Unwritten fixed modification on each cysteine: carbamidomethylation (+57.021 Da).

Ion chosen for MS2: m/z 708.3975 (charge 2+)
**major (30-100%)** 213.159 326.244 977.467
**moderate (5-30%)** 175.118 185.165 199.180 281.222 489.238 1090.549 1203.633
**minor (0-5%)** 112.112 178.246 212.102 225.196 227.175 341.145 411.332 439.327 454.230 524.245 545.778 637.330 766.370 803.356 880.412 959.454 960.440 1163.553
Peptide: VLLIPNEISFDR (very strong, 99%)
PTMs: none | Formula: C65H106N16O19 | Monoisotopic mass: 1414.7820 Da | Matched intensity: 95% | Cleavages seen: 8 of 11 | Measured neutral mass: 1414.780 Da
Ions assigned: {"y8": 977.467, "b2": 213.159, "b3": 326.244, "y9": 1090.549, "a2": 185.165, "y8²⁺": 489.238, "y10": 1203.633, "y1": 175.118, "internal LL-CO": 199.180, "y5": 637.330, "internal LL": 227.175, "y8-NH3": 960.440, "y4": 524.245, "internal PNE": 341.145, "y7": 880.412, "y6": 766.370, "a4": 411.332, "internal IPNE": 454.230, "internal PN": 212.102, "y8-H2O": 959.454, "b4": 439.327, "y9²⁺": 545.778}

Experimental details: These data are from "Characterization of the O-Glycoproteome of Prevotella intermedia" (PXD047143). The analysed material came from Prevotella intermedia ATCC 25611 = DSM 20706. Sample details: strain: ATCC 25611. Proteolysis: trypsin. The mass spectrometer used for acquisition was Orbitrap Fusion Lumos.